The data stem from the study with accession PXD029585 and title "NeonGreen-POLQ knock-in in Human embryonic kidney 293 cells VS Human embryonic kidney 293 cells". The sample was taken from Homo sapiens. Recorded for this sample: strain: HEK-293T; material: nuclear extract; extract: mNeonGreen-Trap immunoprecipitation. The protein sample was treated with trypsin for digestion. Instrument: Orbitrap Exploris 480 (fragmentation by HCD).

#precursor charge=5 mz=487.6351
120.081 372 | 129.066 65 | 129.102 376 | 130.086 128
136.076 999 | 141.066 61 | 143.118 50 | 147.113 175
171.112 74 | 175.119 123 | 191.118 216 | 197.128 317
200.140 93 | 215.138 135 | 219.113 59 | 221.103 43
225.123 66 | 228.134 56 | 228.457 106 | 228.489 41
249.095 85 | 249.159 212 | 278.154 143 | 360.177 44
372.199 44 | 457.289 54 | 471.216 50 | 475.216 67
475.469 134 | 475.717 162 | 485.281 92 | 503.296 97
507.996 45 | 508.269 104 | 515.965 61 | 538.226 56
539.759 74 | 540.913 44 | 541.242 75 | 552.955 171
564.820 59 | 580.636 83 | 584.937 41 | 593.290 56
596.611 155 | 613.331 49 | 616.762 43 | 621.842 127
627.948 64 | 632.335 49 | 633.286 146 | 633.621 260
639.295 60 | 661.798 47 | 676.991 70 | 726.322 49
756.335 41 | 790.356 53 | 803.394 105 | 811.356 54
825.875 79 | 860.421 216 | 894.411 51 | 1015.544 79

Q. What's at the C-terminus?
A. That is lysine (K).

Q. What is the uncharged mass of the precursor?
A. Result 2433.139 Da; calc: (m/z − 1.00728) × 5.

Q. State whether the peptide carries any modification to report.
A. No, none to report.

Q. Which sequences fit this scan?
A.
1. ELYIQHAKEDETRYHNEMK (confidence 0.99)

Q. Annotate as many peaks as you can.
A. {"129.102": "y1-H2O", "130.086": "y1-NH3", "136.076": "imm Y", "147.113": "y1", "215.138": "a2", "225.123": "b2-H2O", "278.154": "y2", "360.177": "y8³⁺", "539.759": "y8²⁺", "596.611": "y14³⁺", "639.295": "y15³⁺", "661.798": "y10²⁺", "676.991": "y16³⁺", "726.322": "y11²⁺", "790.356": "y12²⁺", "825.875": "y13²⁺", "894.411": "y14²⁺"}